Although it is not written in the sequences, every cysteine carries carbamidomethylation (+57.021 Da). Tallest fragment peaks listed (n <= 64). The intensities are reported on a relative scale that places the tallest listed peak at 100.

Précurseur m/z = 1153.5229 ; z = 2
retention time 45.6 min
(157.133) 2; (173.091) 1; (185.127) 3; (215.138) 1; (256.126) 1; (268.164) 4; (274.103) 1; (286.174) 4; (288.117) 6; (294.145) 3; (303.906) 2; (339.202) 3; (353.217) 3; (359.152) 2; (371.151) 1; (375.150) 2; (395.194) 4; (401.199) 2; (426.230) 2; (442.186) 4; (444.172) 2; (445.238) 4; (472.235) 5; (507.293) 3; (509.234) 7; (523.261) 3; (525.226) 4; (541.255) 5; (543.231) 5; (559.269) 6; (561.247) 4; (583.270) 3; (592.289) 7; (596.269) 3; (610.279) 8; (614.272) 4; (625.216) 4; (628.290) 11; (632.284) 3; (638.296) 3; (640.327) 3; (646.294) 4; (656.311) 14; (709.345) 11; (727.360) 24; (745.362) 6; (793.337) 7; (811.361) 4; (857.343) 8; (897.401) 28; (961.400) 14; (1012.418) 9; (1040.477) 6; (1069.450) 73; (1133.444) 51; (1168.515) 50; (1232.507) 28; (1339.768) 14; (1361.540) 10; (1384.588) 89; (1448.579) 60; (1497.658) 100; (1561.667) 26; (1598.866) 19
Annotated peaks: y12-CH4SO (1384.588), y9-CH4SO (1069.450), y12 (1448.579), y9 (1133.444), y10-CH4SO (1168.515), y7-CH4SO (897.401), y10 (1232.507), y13 (1561.667), b8-H2O (727.360), y7 (961.400), y5 (656.311), b7-H2O (628.290), y11 (1361.540), y6-NH3 (857.343), y4 (509.234), b8 (745.362), b6 (559.269), int. TAD (288.117), b6-H2O (541.255), b5 (472.235), b3-H2O (268.164), y4-CH4SO (445.238), b7 (646.294), b3 (286.174), y3 (395.194), y5-H2O (638.296), b4-H2O (339.202), b2 (185.127), y2 (294.145), int. LTAD (401.199), int. TADS (375.150), a2 (157.133), int. VGDS (359.152), int. ADS (274.103)
Best match: ALTADSSVISEVGDSW(+31.99)FNTM(+15.99)K
Probability correct: 90%
Formula: C98H152N24O38S
Monoisotopic mass: 2305.0420 Da
Mass error: -4.7 ppm
Intensity explained: 70%
Bonds covered: 15 of 20
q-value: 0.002
Precursor neutral mass: 2305.031 Da
Order not fixed by the main ion series: A1-L2, A4-D5, G13-D14, S15-W16, M20-K21

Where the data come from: The sample was taken from Polytomella sp. SAG 198.80. Experimental condition: strain: SAG 198.80; material: cells; medium: HAP medium with acetate (1 gC/L); time: exponential growth phase. Protease: trypsin. Analysis was carried out on Q Exactive HF.